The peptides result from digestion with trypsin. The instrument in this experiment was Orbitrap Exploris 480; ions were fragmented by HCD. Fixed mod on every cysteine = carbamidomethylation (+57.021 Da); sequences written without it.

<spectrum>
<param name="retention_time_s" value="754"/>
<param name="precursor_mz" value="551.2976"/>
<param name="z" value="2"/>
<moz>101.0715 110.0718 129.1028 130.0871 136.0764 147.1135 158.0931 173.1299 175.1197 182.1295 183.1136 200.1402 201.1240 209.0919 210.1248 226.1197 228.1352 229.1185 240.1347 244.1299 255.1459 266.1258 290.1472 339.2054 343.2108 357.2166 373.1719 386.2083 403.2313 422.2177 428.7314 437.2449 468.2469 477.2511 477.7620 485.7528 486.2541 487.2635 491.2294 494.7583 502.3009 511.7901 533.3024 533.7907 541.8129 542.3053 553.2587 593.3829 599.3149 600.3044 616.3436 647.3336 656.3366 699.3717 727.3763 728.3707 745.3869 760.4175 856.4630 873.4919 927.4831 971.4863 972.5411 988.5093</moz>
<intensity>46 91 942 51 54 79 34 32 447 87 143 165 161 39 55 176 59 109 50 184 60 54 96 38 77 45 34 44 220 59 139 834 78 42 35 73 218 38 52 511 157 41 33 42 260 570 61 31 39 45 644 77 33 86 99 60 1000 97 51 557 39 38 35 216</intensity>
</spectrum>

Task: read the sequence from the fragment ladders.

The precursor is at m/z 551.2976, its charge is 2+, and its neutral mass is 1100.581 Da.

y series read C-terminus first; origin at water plus a proton (19.018):
y1 175.1197: +156.1019 = R
y2 290.1472: +115.0275 = D
y3 403.2313: +113.0841 = L/I
y4 502.3009: +99.0696 = V
y5 616.3436: +114.0427 = N
y6 745.3869: +129.0433 = E
y8 988.5093: +243.1224 = a gap (could be D + K, or R + S, in either order)
MH+ - last y ion: 113.08 = L/I

Series: b; read from: N-terminus; start: a proton (1.007):
b2 229.1185: +228.1112 = a gap (could be D + L/I, or E + V, or M + P, in either order)
b3 357.2166: +128.0981 = K
b4 486.2541: +129.0375 = E
b5 600.3044: +114.0503 = N
b6 699.3717: +99.0673 = V
b8 927.4831: +228.1114 = a gap (could be D + L/I, or E + V, or M + P, in either order)
Taking water and the last b ion from MH+ leaves 156.09 = R

b 229.1185 plus y 988.5093 differs from the neutral mass plus two protons by 115.03 = D

The spectrum is assigned to LDKENVLDR, calculated mass 1100.583 Da. The mass differences alone cannot distinguish L from I.

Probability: 0.90
Annotation:
y(1)-NH3	158.0931
y(1)	175.1197
a(2)	201.1240
b(2)	229.1185
internal-DK	244.1299
y(2)	290.1472
b(3)-H2O	339.2054
b(3)	357.2166
internal-DKE	373.1719
y(3)-NH3	386.2083
y(3)	403.2313
y(7)-NH3(2+)	428.7314
y(7)(2+)	437.2449
b(4)-H2O	468.2469
y(8)-H2O(2+)	485.7528
b(4)	486.2541
y(8)(2+)	494.7583
y(4)	502.3009
y(5)-NH3	599.3149
b(5)	600.3044
y(5)	616.3436
b(6)	699.3717
y(6)-H2O	727.3763
y(6)	745.3869
y(7)-NH3	856.4630
b(8)	927.4831
y(8)-NH3	971.4863
y(8)	988.5093